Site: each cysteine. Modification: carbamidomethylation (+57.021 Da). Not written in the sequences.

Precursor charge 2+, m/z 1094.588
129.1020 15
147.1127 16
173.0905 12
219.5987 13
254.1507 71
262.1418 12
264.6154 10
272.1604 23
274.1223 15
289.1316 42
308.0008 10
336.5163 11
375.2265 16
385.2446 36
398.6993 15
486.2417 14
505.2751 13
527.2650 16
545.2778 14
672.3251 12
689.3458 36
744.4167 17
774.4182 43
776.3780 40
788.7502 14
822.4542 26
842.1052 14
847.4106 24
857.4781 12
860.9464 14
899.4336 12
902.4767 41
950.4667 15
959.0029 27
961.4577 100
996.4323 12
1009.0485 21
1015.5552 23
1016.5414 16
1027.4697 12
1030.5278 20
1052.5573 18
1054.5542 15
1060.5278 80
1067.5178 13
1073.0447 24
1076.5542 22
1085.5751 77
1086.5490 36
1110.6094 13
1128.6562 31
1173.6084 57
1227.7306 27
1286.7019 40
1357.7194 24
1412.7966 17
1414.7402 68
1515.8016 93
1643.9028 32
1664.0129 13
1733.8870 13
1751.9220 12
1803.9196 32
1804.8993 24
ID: ATVLCKTGALLVNASGQELDK
Confidence in the match: 99%
Chemical formula: C93H162N26O32S
Calculated mass: 2187.1569 Da
Explained intensity: 73%
Bonds covered: 17 of 20
Observed mass: 2187.161 Da
Stretches of unproven order: A1-T2, G16-E18
Explained peaks:
129.1020,y1-18
147.1127,y1
173.0905,b2
254.1507,b3-18
262.1418,y2
272.1604,b3
274.1223,internal LC
289.1316,internal CK
375.2265,y3
385.2446,b4
527.2650,b5-18
545.2778,b5
672.3251,y6-17
689.3458,y6
774.4182,b7
776.3780,y7
822.4542,y16^2
847.4106,y8
902.4767,b9
959.0029,y18^2
961.4577,y9
1015.5552,b10
1060.5278,y10
1085.5751,precursor-18^2
1128.6562,b11
1173.6084,y11
1227.7306,b12
1286.7019,y12
1357.7194,y13
1412.7966,b14
1414.7402,y14
1515.8016,y15
1643.9028,y16
1803.9196,y17

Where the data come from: Experimental condition: run type: standard. Fragment ions were generated by HCD. The peptides are synthetic standards.